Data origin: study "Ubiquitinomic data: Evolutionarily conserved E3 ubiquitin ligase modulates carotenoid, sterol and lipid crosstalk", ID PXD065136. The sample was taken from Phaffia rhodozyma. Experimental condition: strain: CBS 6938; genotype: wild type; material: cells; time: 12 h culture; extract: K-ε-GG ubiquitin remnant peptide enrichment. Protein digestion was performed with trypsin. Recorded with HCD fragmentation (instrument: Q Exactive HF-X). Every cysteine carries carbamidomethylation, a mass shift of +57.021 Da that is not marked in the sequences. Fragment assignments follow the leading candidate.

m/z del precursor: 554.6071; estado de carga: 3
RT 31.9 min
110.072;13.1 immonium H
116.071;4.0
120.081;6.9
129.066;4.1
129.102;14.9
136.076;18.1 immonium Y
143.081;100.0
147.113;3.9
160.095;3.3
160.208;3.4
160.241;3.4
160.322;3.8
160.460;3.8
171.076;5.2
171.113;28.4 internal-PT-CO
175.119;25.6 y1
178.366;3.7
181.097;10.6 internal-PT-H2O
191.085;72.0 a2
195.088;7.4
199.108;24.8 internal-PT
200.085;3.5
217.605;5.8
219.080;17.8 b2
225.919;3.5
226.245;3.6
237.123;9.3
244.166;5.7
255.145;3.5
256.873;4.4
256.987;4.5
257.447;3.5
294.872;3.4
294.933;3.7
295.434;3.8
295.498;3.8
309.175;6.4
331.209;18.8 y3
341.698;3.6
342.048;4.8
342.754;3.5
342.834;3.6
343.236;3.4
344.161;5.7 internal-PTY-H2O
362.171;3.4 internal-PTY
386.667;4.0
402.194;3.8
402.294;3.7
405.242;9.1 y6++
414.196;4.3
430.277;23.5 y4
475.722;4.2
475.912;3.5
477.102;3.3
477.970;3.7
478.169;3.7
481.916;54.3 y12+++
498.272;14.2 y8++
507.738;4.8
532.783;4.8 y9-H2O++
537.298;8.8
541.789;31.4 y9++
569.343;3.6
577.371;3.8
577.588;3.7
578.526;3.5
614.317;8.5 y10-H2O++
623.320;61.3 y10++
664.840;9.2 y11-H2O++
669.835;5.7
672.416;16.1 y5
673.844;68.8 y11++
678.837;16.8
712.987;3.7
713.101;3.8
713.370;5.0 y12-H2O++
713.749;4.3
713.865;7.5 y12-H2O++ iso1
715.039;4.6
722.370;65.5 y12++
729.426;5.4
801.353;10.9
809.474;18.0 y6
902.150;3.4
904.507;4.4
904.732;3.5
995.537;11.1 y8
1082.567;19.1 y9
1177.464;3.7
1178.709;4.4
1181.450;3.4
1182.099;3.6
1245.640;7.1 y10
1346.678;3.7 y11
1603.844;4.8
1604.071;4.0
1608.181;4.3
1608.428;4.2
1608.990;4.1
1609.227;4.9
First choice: SMPTYSGEHK(gg)VGVR, near certain
Elemental formula: C70H112N22O23S
Theoretical neutral mass: 1660.7991 Da
Error: +0.2 ppm
Cleavages seen: 10 of 13
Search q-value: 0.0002
Protein: Putative phospholipase (A0A0F7SND7)
Protein positions: 27-40
Neutral mass: 1660.799 Da